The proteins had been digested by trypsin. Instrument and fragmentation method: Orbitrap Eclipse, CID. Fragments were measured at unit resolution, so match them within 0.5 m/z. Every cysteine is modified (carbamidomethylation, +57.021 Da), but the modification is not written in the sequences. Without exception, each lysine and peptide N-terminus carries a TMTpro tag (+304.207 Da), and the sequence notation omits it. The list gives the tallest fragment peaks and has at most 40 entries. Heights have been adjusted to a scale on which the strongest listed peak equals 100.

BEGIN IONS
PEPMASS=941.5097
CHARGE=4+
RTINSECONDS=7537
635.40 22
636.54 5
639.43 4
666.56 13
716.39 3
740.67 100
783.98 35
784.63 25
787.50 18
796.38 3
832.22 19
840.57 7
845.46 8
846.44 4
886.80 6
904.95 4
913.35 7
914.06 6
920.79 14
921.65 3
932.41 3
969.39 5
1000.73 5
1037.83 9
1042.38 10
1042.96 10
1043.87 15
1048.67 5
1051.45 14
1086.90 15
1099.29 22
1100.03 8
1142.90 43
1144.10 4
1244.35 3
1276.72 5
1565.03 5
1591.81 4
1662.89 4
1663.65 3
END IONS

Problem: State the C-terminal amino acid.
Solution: That is lysine (K).

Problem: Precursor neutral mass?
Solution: 3762.010 Da, from (m/z − 1.00728) × 4.

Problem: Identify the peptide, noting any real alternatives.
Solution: FTLPGDIDIDSIAYEELSPADKEPSK - very high

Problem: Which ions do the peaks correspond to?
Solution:
740.67  y8(2+)
1142.90  b18(2+) or y15(2+)
783.98  y9(2+)
635.40  y3
1099.29  b17(2+)
832.22  b13(2+)
1086.90  y14(2+)
1051.45  y13(2+)
666.56  b3
1042.96  b16(2+)
840.57  y10(2+)
913.35  b14(2+)
636.54  y3 isotope
1565.03  b23(2+)
1276.72  b9
1048.67  b7
1591.81  b12
1662.89  b13
1244.35  y17(2+)